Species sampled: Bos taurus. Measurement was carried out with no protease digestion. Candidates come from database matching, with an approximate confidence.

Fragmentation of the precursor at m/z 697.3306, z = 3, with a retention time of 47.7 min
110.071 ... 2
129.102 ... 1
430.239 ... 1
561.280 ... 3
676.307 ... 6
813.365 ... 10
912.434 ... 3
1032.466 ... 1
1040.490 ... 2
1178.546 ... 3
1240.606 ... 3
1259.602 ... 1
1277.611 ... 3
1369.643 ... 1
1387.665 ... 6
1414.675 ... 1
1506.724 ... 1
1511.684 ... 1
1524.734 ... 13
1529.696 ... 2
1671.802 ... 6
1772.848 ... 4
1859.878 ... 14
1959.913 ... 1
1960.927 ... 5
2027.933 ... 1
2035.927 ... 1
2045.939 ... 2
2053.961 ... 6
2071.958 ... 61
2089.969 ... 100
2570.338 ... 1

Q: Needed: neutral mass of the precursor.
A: Mass (neutral) 2088.970 Da, computed as (m/z − 1.00728) × 3.

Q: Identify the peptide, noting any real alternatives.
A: ETSTFHFTVQVHDMGTPR
Match confidence: confident

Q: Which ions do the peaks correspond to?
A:
ion	m/z
imm H	110.07
y4	430.24
y5	561.28
y6	676.31
y7	813.37
y8	912.43
b9-H2O	1032.47
y9	1040.49
b10	1178.55
y11	1240.61
b11-H2O	1259.60
b11	1277.61
y12	1387.67
b12	1414.68
y13-H2O	1506.72
b13-H2O	1511.68
y13	1524.73
b13	1529.70
y14	1671.80
y15	1772.85
y16	1859.88
y17	1960.93
precursor	2089.97

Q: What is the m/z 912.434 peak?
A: m/z 912.434, ion y8, the last 8 residues (VHDMGTPR), charge 1+.